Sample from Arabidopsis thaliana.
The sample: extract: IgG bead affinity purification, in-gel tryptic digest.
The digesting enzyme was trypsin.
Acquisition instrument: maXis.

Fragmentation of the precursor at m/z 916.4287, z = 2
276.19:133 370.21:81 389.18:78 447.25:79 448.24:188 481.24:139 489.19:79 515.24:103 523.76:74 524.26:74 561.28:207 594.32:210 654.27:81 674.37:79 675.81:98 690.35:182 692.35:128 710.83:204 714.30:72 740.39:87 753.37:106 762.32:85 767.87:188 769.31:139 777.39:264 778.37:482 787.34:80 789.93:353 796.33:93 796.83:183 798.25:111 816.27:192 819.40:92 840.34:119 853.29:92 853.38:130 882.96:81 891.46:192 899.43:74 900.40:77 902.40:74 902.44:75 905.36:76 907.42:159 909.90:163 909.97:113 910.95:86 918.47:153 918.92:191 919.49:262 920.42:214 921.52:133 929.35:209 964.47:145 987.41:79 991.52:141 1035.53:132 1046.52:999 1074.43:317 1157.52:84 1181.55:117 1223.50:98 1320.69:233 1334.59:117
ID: QIQQLFSFADEM(+15.99)SGSK
ID confidence: highly likely, 90%
Chemical formula: C79H122N20O28S
Error: -1.6 ppm
Bond coverage: 7 of 15
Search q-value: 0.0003
Measured neutral mass: 1830.843 Da
Order not fixed by the main ion series: Q1-Q3, L5-F6, E11-K16
Assigned peaks:
276.19 133 unknown
370.21 81 b3
389.18 78 unknown
447.25 79 unknown
448.24 188 unknown
481.24 139 b4-NH3
489.19 79 unknown
515.24 103 unknown
523.76 74 unknown
524.26 74 unknown
561.28 207 unknown
594.32 210 b5-NH3
654.27 81 y6
674.37 79 unknown
675.81 98 unknown
690.35 182 unknown
692.35 128 unknown
710.83 204 unknown
714.30 72 unknown
740.39 87 unknown
753.37 106 unknown
762.32 85 unknown
767.87 188 unknown
769.31 139 y7
777.39 264 unknown
778.37 482 unknown
787.34 80 y14-NH3^2
789.93 353 unknown
796.33 93 unknown
796.83 183 unknown
798.25 111 unknown
816.27 192 unknown
819.40 92 unknown
840.34 119 y8
853.29 92 unknown
853.38 130 unknown
882.96 81 unknown
891.46 192 unknown
899.43 74 unknown
900.40 77 unknown
902.40 74 unknown
902.44 75 unknown
905.36 76 unknown
907.42 159 precursor-H2O^2
909.90 163 unknown
909.97 113 unknown
910.95 86 unknown
918.47 153 unknown
918.92 191 unknown
919.49 262 unknown
920.42 214 unknown
921.52 133 unknown
929.35 209 unknown
964.47 145 unknown
987.41 79 y9
991.52 141 unknown
1035.53 132 unknown
1046.52 999 b9-NH3
1074.43 317 y10
1157.52 84 y11-CH4SO
1181.55 117 unknown
1223.50 98 unknown
1320.69 233 unknown
1334.59 117 y12